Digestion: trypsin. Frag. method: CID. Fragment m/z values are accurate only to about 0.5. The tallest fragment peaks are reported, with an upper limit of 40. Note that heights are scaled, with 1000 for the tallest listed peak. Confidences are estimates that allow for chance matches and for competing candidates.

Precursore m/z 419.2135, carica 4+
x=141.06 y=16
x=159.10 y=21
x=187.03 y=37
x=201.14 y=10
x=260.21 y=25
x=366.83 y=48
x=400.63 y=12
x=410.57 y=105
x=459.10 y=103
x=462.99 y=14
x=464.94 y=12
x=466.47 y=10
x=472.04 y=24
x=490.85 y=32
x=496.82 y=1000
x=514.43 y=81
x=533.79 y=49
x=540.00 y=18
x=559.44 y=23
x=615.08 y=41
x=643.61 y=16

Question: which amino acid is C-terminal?
K, lysine.

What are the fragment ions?
260.21	y2+
366.83	y6++
559.44	y9++
459.10	y11+++
496.82	y12+++
187.03	b2+
472.04	b8++
159.10	a2+

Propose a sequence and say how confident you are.
GELTRTFHPDMEIK
How sure: 99%